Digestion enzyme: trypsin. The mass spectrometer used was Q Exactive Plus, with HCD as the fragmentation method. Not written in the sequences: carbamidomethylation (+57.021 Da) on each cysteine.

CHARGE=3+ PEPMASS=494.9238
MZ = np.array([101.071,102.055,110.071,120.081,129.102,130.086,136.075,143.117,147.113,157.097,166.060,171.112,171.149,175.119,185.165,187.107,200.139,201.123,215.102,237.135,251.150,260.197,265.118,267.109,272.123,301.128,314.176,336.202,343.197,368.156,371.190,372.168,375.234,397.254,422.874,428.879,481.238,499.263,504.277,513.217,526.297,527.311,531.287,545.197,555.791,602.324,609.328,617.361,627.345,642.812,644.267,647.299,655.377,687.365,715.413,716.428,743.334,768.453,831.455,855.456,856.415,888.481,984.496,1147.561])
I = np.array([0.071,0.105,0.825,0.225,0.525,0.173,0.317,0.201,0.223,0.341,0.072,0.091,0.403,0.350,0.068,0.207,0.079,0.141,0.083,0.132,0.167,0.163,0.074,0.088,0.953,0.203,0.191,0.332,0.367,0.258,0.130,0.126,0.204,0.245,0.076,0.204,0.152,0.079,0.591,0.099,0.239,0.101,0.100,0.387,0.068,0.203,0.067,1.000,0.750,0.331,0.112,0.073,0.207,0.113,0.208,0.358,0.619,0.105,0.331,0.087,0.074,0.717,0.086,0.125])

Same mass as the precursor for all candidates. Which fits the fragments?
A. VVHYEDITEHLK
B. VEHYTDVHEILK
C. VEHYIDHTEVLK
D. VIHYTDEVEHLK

Choice A, VVHYEDITEHLK. Number of matched b and y ions: 15 for A, 2 for B, 2 for C and 4 for D.

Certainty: 99%
Peaks accounted for: y1 (147.113), y2 (260.197), y3 (397.254), y4 (526.297), y5 (627.345), y5²⁺ (314.176), y7 (855.456), y8 (984.496), y9 (1147.561), y10²⁺ (642.812), y10³⁺ (428.879), b3 (336.202), b4 (499.263), b6 (743.334), b6²⁺ (372.168), b7 (856.415), y1-H2O (129.102), y1-NH3 (130.086), y5-H2O (609.328), a2 (171.149), TEH internal (368.156), ITEH internal (481.238), HYED internal (545.197), E immonium (102.055), H immonium (110.071), Y immonium (136.075)